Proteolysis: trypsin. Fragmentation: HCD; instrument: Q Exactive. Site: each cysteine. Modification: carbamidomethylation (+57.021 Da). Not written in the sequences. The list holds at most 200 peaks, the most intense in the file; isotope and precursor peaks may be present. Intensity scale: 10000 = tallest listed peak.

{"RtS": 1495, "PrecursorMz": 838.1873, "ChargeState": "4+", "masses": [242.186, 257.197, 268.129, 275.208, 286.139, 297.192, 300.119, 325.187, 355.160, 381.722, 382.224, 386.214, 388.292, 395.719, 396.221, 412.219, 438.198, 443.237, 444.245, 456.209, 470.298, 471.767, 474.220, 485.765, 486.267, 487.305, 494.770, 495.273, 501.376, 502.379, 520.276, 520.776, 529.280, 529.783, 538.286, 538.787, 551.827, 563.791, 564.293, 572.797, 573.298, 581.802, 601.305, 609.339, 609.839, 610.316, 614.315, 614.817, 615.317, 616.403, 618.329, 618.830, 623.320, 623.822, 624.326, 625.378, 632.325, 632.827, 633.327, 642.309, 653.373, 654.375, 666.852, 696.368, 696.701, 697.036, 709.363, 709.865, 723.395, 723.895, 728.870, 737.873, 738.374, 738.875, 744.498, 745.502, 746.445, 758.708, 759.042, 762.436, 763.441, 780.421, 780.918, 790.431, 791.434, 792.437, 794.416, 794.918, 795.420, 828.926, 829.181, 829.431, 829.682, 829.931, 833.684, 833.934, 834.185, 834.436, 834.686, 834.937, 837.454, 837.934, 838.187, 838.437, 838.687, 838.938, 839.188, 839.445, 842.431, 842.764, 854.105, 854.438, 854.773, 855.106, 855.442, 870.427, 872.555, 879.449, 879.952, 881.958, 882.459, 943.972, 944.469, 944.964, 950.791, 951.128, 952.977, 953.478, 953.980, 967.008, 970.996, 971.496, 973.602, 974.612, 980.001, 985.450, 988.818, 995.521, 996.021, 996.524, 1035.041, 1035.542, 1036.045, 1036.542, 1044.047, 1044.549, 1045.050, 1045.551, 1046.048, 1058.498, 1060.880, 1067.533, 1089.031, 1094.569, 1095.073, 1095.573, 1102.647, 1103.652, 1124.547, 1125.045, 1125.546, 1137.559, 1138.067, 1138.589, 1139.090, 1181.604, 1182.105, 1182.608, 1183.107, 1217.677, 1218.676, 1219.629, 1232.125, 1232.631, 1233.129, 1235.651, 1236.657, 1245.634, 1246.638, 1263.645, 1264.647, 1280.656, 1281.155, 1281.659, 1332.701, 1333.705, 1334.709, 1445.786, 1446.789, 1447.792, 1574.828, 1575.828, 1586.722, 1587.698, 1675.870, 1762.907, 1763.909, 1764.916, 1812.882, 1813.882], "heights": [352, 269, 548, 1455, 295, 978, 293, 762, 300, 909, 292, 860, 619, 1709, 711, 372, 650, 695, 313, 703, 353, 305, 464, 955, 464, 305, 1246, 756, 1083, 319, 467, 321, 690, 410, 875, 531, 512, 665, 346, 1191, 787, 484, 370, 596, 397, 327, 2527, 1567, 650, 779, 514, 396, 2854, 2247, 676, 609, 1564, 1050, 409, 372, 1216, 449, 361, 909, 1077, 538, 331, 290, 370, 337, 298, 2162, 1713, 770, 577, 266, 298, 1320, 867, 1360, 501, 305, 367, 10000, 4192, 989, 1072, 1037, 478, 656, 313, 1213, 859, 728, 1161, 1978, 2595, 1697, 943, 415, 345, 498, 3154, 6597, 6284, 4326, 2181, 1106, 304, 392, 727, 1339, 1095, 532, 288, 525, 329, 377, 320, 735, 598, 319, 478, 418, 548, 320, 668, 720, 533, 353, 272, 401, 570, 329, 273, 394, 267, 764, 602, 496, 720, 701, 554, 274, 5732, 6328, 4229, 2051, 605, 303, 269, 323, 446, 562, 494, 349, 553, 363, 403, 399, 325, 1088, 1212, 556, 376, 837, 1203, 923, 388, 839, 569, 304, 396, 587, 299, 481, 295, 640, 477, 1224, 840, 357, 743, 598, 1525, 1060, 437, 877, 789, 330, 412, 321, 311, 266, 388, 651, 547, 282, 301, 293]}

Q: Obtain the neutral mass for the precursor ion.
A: 3348.720 Da, i.e. (m/z − 1.00728) × 4.

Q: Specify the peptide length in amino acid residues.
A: Its length is 32 residues.

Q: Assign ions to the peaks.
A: y2 +KK at 275.21 | y3 +L at 388.29 | y4 +L at 501.38 | y5 +D at 616.40 | y6 +K at 744.50 | y7 +Q at 872.56 | y8 +T at 973.60 | y8++ at 487.31 | y9 +E at 1102.65 | y9++ at 551.83 | y10 +D at 1217.68 | y10++ at 609.34 | y11 +D at 1332.70 | y11++ at 666.85 | y12 +L at 1445.79 | y12++ at 723.40 | y13 +E at 1574.83 | y14 +T at 1675.87 | y15 +S at 1762.91 | y15++ at 881.96 | y17++ +GI at 967.01 | y18++ +G at 995.52 | y19++ +P at 1044.05 | y19+++ at 696.37 | y20++ +T at 1094.57 | y22++ +SS at 1181.60 | y23++ +T at 1232.13 | y24++ +P at 1280.66 | y24+++ at 854.11 | b5 at 443.24 | b7 +PI at 653.37 | b8 +H at 790.43 | b8++ at 395.72 | b10++ +PT at 494.77 | b11++ +S at 538.29 | b12++ +S at 581.80 | b13 +T at 1263.65 | b13++ at 632.33 | b15++ +PG at 709.36 | b16++ +G at 737.87 | b17++ +I at 794.42 | b20++ +STE at 952.98 | b23++ +LDD at 1124.55 | y2-H2O at 257.20 | y19-H2O++ at 1035.04 | b10-H2O++ at 485.77 | b11-H2O++ at 529.28 | b12-H2O++ at 572.80 | b13-H2O at 1245.63 | b13-H2O++ at 623.32 | b16-H2O++ at 728.87 | b18-H2O++ at 828.93 | b19-H2O++ at 879.45 | b20-H2O++ at 943.97 | b20-NH3++ at 944.47 | a7 at 625.38 | a8 at 762.44 | a13 at 1235.65 | p-H2O++++ at 833.68 | p-NH3++++ at 833.93 | p++++ at 838.19 | internal LK at 242.19 | internal PTS-H2O at 268.13 | internal PTS at 286.14 | internal PGGI at 325.19 | internal PGGIS at 412.22 | internal KDLL at 470.30 | internal PTSST at 474.22 | b8++ 13C at 396.22 | b10-H2O++ 13C at 486.27 | b10++ 13C at 495.27 | y4 13C at 502.38 | b11-H2O++ 13C at 529.78 | b11++ 13C at 538.79 | b12-H2O++ 13C at 573.30 | y10++ 13C at 609.84 | b13-H2O++ 13C at 623.82 | b13-H2O++ 13C2 at 624.33 | b13++ 13C at 632.83 | b13++ 13C2 at 633.33 | b7 13C at 654.38 | y19+++ 13C at 696.70 | y19+++ 13C2 at 697.04 | b15++ 13C at 709.87 | y12++ 13C at 723.90 | b16++ 13C at 738.37 | b16++ 13C2 at 738.88 | y6 13C at 745.50 | a8 13C at 763.44 | b8 13C at 791.43 | b8 13C2 at 792.44 | b17++ 13C at 794.92 | b17++ 13C2 at 795.42 | b18-H2O++ 13C at 829.43 | b18-H2O++ 13C2 at 829.93 | p-NH3++++ 13C at 834.19 | p-NH3++++ 13C2 at 834.44 | p-NH3++++ 13C3 at 834.69 | p++++ 13C at 838.44 | p++++ 13C2 at 838.69 | p++++ 13C3 at 838.94 | y24+++ 13C at 854.44 | y24+++ 13C2 at 854.77 | y24+++ 13C3 at 855.11 | b19-H2O++ 13C at 879.95 | y15++ 13C at 882.46 | b20-NH3++ 13C at 944.96 | b20++ 13C at 953.48 | b20++ 13C2 at 953.98 | y8 13C at 974.61 | y18++ 13C at 996.02 | y18++ 13C2 at 996.52 | y19-H2O++ 13C at 1035.54 | y19-H2O++ 13C2 at 1036.05 | y19-H2O++ 13C3 at 1036.54 | y19++ 13C at 1044.55 | y19++ 13C2 at 1045.05 | y19++ 13C3 at 1045.55 | y20++ 13C at 1095.07 | y20++ 13C2 at 1095.57 | y9 13C at 1103.65 | b23++ 13C at 1125.05 | b23++ 13C2 at 1125.55 | y22++ 13C at 1182.11 | y22++ 13C2 at 1182.61 | y22++ 13C3 at 1183.11 | y10 13C at 1218.68 | y23++ 13C at 1232.63 | y23++ 13C2 at 1233.13 | a13 13C at 1236.66 | b13-H2O 13C at 1246.64 | b13 13C at 1264.65 | y24++ 13C at 1281.16 | y24++ 13C2 at 1281.66 | y11 13C at 1333.71 | y11 13C2 at 1334.71 | y12 13C at 1446.79 | y12 13C2 at 1447.79 | y13 13C at 1575.83 | y15 13C at 1763.91 | y15 13C2 at 1764.92

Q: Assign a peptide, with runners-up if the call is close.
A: ATGGRPIHPTSSTPGGISTELDDETQKDLLKK
Posterior probability: 99%